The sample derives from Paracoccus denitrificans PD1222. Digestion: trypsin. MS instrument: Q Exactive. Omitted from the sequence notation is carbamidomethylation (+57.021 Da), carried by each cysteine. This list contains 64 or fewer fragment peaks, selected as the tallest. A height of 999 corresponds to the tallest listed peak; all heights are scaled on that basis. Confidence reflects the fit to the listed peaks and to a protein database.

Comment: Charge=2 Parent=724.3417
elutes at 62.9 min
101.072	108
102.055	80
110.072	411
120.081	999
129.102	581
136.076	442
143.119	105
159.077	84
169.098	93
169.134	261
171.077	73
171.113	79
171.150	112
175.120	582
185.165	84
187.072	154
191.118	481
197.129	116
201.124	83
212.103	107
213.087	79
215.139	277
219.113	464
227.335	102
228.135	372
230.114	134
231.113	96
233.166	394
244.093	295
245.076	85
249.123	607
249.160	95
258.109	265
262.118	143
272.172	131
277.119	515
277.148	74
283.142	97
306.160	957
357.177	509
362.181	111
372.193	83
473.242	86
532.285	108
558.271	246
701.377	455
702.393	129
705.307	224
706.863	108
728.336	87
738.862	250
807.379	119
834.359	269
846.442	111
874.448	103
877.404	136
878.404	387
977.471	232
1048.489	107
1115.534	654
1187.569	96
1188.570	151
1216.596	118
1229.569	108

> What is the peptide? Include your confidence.
AFNPALEHFDMR - high, 99%

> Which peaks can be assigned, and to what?
- 175.120: y1 +R
- 306.160: y2 +M
- 705.307: y5 +HFD
- 834.359: y6 +E
- 1115.534: y9 +PAL
- 558.271: y9++
- 1229.569: y10 +N
- 219.113: b2 +AF
- 191.118: a2
- 283.142: int(NPA)
- 102.055: imm. E
- 110.072: imm. H
- 120.081: imm. F

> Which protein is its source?
Uncharacterized 15.0 kDa protein in nqo9-nqo10 intergenic region (P29912), residues 22 to 33.

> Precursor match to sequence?
m/z (calc) = 724.3430; error = -1.8 ppm.

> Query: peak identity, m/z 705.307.
That's y5 at m/z 705.307, in other words the last 5 residues (HFDMR), charge 1+.

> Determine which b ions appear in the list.
b2.